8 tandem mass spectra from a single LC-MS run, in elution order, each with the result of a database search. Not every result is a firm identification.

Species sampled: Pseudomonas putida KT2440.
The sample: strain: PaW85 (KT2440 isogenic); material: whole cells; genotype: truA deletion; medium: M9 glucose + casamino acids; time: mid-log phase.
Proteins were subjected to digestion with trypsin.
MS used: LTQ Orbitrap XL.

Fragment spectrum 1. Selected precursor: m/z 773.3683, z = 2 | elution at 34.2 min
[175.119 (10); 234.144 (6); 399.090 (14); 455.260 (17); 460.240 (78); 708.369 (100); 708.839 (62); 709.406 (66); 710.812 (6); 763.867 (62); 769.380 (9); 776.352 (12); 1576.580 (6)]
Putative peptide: no peptide assigned
Observed mass: 1544.722 Da

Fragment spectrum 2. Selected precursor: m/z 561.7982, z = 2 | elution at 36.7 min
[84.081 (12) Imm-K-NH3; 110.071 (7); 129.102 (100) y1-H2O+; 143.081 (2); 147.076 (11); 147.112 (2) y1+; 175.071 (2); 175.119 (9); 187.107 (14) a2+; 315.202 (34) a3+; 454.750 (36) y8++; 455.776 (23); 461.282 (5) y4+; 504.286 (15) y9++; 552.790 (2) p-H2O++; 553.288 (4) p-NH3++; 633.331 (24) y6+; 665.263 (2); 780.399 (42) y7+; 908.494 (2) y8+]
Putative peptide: DVKFGDSARK
Match probability: 99%
Precursor error: -1.0 ppm
Taxon: Pseudomonas putida
Observed mass: 1121.582 Da

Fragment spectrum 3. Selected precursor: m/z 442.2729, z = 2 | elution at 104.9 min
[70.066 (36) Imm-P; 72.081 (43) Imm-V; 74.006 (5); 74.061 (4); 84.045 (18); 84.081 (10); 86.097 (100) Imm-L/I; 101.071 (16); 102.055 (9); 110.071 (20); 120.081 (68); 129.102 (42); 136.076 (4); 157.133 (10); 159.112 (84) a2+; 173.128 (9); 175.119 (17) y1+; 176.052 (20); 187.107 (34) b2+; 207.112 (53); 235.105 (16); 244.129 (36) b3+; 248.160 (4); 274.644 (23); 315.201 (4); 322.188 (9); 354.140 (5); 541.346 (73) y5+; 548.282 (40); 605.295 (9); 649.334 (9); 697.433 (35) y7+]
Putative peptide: SVGVPGVLR
Match probability: 50%
Other candidates: something else - 50%
Observed mass: 882.531 Da

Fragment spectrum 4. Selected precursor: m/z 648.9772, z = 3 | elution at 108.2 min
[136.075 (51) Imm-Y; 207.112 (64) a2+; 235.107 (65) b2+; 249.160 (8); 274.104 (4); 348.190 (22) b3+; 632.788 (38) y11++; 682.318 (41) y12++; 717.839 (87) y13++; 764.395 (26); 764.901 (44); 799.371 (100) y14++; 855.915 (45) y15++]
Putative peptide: AYLYAVAQAC(+57.02)DRGETTR
Match probability: 90%
Precursor error: -3.2 ppm
Taxon: Pseudomonas putida
Observed mass: 1943.910 Da

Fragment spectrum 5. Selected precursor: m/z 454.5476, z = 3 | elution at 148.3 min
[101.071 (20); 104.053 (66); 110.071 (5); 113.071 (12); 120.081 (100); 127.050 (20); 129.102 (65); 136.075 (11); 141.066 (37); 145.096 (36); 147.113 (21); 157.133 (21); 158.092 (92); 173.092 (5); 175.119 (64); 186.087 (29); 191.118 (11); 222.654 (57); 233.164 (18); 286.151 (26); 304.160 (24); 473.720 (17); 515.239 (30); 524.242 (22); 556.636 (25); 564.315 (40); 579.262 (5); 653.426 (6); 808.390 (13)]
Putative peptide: unknown
Observed mass: 1360.621 Da

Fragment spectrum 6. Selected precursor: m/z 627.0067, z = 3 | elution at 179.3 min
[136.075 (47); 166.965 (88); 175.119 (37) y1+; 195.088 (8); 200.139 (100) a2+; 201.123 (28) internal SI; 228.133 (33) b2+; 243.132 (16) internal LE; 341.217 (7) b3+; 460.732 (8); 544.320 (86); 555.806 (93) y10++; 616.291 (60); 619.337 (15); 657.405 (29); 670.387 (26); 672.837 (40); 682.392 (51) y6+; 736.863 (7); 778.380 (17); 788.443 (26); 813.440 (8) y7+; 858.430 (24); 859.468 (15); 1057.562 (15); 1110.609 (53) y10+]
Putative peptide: NLLEAIDPSIMPKPGQR
Match probability: 90%
Precursor error: -2.7 ppm
Taxon: Pseudomonas putida
Observed mass: 1877.998 Da

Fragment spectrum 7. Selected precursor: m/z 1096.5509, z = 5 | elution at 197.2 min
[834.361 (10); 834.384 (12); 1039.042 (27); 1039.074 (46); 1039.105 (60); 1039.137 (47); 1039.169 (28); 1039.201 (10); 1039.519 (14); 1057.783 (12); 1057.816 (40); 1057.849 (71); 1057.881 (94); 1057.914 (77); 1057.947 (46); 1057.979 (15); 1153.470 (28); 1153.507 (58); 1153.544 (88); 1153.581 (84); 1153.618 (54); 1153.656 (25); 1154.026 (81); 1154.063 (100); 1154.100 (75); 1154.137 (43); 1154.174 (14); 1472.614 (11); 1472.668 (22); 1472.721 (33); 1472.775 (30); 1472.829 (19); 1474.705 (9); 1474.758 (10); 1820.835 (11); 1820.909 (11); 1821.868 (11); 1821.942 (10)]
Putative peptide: not identified
Observed mass: 5477.718 Da

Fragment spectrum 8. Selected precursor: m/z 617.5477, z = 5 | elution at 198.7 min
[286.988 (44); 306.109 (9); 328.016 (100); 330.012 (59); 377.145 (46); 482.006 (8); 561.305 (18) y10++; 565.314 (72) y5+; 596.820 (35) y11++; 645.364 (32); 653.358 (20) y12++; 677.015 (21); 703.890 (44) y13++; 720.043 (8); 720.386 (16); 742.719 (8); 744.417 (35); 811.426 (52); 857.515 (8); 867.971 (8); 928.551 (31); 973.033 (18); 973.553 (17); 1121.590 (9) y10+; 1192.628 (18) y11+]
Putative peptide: AILSVAVEPASSPLITQTLAGEELKPSPHK
Match probability: 60%
Other candidates: something else - 40%
Observed mass: 3082.702 Da